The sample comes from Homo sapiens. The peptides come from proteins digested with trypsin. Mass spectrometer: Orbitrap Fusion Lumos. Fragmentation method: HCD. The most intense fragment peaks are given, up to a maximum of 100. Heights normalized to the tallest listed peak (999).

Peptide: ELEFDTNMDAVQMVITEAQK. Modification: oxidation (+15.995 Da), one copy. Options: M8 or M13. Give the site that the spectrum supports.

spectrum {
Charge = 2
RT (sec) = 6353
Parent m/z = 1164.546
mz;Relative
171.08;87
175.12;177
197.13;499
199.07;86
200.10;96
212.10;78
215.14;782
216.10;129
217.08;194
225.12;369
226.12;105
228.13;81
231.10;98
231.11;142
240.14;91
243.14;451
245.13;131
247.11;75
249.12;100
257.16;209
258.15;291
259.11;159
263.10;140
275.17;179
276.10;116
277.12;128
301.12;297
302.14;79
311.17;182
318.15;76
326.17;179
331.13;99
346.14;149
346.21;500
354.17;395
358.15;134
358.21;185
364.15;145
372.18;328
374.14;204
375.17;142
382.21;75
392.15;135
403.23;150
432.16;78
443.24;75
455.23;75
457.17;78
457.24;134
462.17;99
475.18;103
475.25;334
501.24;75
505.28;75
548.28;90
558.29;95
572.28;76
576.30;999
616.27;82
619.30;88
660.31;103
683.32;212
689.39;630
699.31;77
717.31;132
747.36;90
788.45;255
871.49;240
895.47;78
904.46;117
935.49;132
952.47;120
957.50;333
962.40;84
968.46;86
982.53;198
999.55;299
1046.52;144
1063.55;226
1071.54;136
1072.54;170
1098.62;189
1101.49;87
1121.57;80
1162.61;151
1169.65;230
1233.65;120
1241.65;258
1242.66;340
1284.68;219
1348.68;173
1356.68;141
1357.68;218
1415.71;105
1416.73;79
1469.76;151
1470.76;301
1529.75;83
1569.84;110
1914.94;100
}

Site: M13. Peptide: ELEFDTNMDAVQM(+15.99)VITEAQK. A fit to y9 at 1063.55, y10 at 1162.61 and y12 at 1348.68 is obtained with M13 and not with M8.

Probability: 99%
Ion assignments: {"275.17": "y2", "346.21": "y3", "475.25": "y4", "576.30": "y5", "689.39": "y6", "788.45": "y7", "935.49": "y8", "1063.55": "y9", "1162.61": "y10", "1233.65": "y11", "1348.68": "y12", "243.14": "b2", "372.18": "b3", "257.16": "y2-H2O", "258.15": "y2-NH3", "457.24": "y4-H2O", "558.29": "y5-H2O", "871.49": "y8-CH4SO", "999.55": "y9-CH4SO", "1046.52": "y9-NH3", "1098.62": "y10-CH4SO", "1169.65": "y11-CH4SO", "1284.68": "y12-CH4SO", "225.12": "b2-H2O", "354.17": "b3-H2O", "501.24": "b4-H2O", "616.27": "b5-H2O", "717.31": "b6-H2O", "962.40": "b8-H2O", "215.14": "a2", "302.14": "internal TEA", "331.13": "internal DTN", "364.15": "internal FDT", "374.14": "internal EFD-H2O", "375.17": "internal VQM(+15.99)", "392.15": "internal EFD", "432.16": "internal NMDA", "462.17": "internal DTNM"}
Further peaks fit a co-eluting peptide: ANDITDEVLDGLNPIQTDVER (2+, m/z 1164.07): y1 175.12, b3 301.12, y3 403.23, y5 619.30, y6 747.36, y8 957.50, y9 1071.54, y11 1241.65, y12 1356.68, y13 1469.76